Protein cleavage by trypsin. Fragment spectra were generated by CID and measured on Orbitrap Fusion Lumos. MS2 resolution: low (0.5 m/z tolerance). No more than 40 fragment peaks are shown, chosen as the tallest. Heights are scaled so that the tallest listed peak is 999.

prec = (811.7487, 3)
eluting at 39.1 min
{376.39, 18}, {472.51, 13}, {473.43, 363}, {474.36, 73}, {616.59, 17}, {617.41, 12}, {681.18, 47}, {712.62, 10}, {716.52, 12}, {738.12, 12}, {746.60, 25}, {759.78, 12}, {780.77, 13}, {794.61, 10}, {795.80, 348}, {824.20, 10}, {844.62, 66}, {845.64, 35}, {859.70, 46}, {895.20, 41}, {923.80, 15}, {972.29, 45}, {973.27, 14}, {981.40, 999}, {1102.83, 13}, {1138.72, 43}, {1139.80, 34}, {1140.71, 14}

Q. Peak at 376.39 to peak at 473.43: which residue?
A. The peaks are 97.04 apart, matching proline (P) with residue mass 97.05.

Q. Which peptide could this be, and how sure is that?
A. [+229.1629]-EEEEQK[+229.1629]EGGDGAAGDPK[+229.1629]
Certainty: confident, 99%

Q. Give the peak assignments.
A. b15^2 (981.40), y2 (473.43), b10^2 (795.80), y2 iso1 (474.36), b7^2 (681.18), b12^2 (859.70), b15-18^2 (972.29), b13^2 (895.20), b4 (746.60), y1 (376.39), y5 (716.52)

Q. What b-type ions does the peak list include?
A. b4, b7, b10, b12, b13 and b15.

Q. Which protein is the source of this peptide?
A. 28 kDa heat- and acid-stable phosphoprotein (PDAP1, Q13442), residues 36 to 52.

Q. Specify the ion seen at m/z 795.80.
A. m/z: 795.80 | Ion: b10^2 | Description: the first 10 residues (EEEEQKEGGD), charge 2+